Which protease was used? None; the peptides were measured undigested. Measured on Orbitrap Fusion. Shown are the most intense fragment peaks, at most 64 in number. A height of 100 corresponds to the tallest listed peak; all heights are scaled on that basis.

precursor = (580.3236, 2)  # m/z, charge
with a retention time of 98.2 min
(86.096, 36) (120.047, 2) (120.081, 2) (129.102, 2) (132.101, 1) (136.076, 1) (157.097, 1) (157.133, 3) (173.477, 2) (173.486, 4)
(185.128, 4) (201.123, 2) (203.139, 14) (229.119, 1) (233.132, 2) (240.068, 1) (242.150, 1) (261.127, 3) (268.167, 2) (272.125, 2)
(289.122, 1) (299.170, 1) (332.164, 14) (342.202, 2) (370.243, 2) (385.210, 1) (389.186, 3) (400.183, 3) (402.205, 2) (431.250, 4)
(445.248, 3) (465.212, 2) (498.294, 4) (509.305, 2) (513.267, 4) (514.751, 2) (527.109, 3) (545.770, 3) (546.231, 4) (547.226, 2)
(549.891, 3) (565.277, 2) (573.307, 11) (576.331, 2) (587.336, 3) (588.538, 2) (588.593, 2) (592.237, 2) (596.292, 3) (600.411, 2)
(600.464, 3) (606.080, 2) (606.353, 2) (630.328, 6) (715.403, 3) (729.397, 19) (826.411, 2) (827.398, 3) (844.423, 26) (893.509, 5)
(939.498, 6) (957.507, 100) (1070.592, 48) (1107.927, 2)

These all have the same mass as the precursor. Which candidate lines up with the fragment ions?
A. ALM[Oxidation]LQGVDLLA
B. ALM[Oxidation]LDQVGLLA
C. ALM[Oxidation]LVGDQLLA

Candidate A.

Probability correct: 99%
Annotation: 957.507 [b9], 1070.592 [b10], 86.096 [L/I immonium], 844.423 [b8], 729.397 [b7], 332.164 [b3], 203.139 [y2], 573.307 [b5], 939.498 [b9-H2O], 630.328 [b6], 893.509 [b9-CH4SO], 431.250 [y4], 185.128 [b2], 261.127 [internal LM[Oxidation]], 400.183 [internal QGVD], 389.186 [internal M[Oxidation]LQ], 445.248 [b4], 587.336 [y6], 715.403 [y7], 157.133 [a2], 827.398 [b8-NH3], 826.411 [b8-H2O], 129.102 [internal GV-CO], 201.123 [internal DL-CO], 233.132 [internal LM[Oxidation]-CO], 342.202 [internal DLL], 272.125 [internal GVD], 268.167 [b3-CH4SO], 509.305 [b5-CH4SO], 242.150 [internal LQ], 385.210 [internal GVDL], 299.170 [internal LQG], 229.119 [internal DL], 157.097 [internal GV]